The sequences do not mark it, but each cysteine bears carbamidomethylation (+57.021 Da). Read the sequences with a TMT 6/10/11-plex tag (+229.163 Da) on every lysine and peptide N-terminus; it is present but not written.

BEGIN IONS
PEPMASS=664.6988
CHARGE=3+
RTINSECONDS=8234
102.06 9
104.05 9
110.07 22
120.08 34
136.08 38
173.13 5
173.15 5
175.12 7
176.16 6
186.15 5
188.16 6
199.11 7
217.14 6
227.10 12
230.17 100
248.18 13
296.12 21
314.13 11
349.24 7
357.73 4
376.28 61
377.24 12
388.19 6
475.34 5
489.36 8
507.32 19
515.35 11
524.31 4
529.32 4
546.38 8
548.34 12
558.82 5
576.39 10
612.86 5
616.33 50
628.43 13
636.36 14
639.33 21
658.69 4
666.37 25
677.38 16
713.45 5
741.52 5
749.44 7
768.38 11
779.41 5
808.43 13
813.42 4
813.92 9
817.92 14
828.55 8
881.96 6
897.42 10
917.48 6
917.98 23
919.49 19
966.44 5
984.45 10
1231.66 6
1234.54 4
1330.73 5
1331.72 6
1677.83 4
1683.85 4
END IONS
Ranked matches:
1. FFDEESYSLLRK (99%)
Elemental formula: C87[13C]8H144N18[15N]2O26 | Theoretical neutral mass: 1991.0770 Da | Precursor mass error: -1.2 ppm | Bond coverage: 8 of 11 | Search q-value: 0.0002 | Protein: Translocon-associated protein subunit delta (Ssr4, Q62186) | Order not fixed by the main ion series: Y7-S8, L9-R11
Fragment ions: 102.06 immonium E, 120.08 immonium F, 136.08 immonium Y, 230.17 tag ion, 349.24 a1, 376.28 y1, 377.24 b1, 515.35 y2-NH3, 524.31 b2, 548.34 y7++, 612.86 y8++, 628.43 y3-NH3, 639.33 b3, 658.69 parent-H2O+++, 677.38 y9++, 741.52 y4-NH3, 768.38 b4, 808.43 y11++, 828.55 y5-NH3, 897.42 b5, 966.44 b6-H2O, 984.45 b6, 1234.54 b8

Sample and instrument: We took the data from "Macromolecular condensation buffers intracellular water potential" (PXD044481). The sample under study is from Mus musculus. Sample details: material: primary lung fibroblasts; tmt channels: control, hypoosmotic, hyperosmotic, low temperature, high temperature (duplicates) mixed in one run. Proteins were digested with trypsin. The fragmentation method was HCD, and the measurements were made on Q Exactive.